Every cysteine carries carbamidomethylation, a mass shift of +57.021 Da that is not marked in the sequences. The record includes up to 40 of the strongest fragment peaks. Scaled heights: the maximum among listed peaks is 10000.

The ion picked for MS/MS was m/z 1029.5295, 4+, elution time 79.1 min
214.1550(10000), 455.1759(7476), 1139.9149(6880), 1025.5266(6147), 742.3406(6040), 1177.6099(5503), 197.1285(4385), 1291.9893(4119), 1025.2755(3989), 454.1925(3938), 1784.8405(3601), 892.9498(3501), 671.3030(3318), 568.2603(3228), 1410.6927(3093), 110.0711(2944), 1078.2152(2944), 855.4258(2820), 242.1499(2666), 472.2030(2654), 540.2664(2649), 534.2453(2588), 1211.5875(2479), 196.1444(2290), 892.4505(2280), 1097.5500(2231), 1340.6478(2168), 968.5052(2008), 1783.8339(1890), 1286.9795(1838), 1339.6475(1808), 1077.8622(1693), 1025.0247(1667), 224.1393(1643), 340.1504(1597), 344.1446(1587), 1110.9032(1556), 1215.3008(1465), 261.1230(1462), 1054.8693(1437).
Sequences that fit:
1) QIDDILSVASVRPAVLQVECHPYLAQNELIAHCQAR picked at isotope +1 0.90
Mods: only the fixed ones
Calculated mass: 4113.0888 Da
Intensity explained: 67%
From protein: Aldo-keto reductase family 1 member A1 (AKR1A1, P14550)
Taxon: Homo sapiens
Observed mass: 4114.089 Da (M+1 peak)
Residues the ladder does not order: Q1-I2, I5-H21, P22-L24, C33-R36
Assigned peaks: imm(H) at 110.0711; a2 at 214.1550; b2-H2O at 224.1393; b2 at 242.1499; PY internal at 261.1230; b3-NH3 at 340.1504; IDD internal at 344.1446; b4-H2O at 454.1925; b4-NH3 at 455.1759; b4 at 472.2030; y4 at 534.2453; b5-NH3 at 568.2603; y5 at 671.3030; y6 at 742.3406; y7 at 855.4258; y15++ at 892.4505; y15++ isotope at 892.9498; y8 at 968.5052; precursor-NH3++++ at 1025.0247; precursor-NH3++++ isotope at 1025.2755; precursor-NH3++++ 2nd isotope at 1025.5266; y9 at 1097.5500; y10 at 1211.5875; y11 at 1339.6475; y11 isotope at 1340.6478; y12 at 1410.6927

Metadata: Biological source: Homo sapiens. Experimental condition: clinical group: histologically normal; time: adult; material: kidney; extract: SDS-PAGE gel protein fractionation; method: gel fractionation, LTQ Orbitrap Elite; fraction: 24. The protein sample was treated with trypsin for digestion. Fragmentation | HCD.